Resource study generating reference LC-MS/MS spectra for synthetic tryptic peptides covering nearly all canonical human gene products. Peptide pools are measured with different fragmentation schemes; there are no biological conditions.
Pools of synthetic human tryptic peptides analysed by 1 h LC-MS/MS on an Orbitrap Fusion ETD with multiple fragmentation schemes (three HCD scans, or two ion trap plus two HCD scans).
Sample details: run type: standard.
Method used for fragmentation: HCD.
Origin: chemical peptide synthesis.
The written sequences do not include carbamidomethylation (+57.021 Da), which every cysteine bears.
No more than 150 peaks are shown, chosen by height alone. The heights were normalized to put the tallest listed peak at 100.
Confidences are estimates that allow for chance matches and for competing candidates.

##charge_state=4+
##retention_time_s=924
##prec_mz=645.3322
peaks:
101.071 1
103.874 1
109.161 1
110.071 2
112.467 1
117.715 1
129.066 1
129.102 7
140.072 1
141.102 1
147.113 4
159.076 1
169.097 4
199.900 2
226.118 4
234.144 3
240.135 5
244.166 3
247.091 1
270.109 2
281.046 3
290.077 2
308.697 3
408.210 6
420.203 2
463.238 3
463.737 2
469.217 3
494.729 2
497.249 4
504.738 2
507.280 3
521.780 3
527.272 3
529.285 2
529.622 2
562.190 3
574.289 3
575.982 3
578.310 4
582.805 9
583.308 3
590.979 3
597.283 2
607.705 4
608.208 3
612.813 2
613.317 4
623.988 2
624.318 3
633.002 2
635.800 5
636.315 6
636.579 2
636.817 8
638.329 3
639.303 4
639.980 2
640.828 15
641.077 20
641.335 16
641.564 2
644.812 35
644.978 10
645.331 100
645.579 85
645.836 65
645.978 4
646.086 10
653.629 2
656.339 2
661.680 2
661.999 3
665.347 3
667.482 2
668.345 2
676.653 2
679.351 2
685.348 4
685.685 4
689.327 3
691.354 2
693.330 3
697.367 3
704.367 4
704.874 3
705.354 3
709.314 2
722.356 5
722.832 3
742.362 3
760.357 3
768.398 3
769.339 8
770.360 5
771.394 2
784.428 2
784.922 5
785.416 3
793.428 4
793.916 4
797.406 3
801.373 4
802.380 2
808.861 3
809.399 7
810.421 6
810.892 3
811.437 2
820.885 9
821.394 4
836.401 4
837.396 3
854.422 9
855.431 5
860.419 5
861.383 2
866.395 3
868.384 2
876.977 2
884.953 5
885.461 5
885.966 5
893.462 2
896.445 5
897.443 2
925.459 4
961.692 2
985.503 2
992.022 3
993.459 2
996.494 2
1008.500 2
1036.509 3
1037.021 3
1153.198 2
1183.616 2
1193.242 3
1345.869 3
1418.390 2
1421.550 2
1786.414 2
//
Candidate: ERPVQSLKTSRDTSPSSGSAVSSSK
Estimated probability: 99%
Other possibilities: none found
PTMs: none | Chemical formula: C104H180N34O42 | Calculated monoisotopic mass: 2577.2994 Da | Mass error: +0.1 ppm | Intensity explained: 54% | Observed mass: 2577.300 Da | Residues whose order the peaks leave open: E1-S6, S10-S14
Marked peaks: {"147.113": "y1", "234.144": "y2", "408.210": "y4", "507.280": "y5", "578.310": "y6", "665.347": "y7", "722.356": "y8", "809.399": "y9", "896.445": "y10", "497.249": "y11^2", "770.360": "y16^2", "820.885": "y17^2", "884.953": "y18^2", "697.367": "b6", "793.428": "b14^2", "529.285": "b14^3", "1036.509": "b20^2", "691.354": "b20^3", "129.102": "y1-H2O", "704.367": "y8-H2O", "705.354": "y8-NH3", "679.351": "b6-H2O", "784.428": "b14-H2O^2", "784.922": "b14-NH3^2", "640.828": "p-H2O^4", "641.077": "p-NH3^4", "645.331": "p^4", "101.071": "imm. Q", "529.622": "b14^3 iso1", "645.579": "p^4 iso1", "645.836": "p^4 iso2", "646.086": "p^4 iso3", "821.394": "y17^2 iso1", "885.461": "y18^2 iso1", "885.966": "y18^2 iso2", "897.443": "y10 iso1"}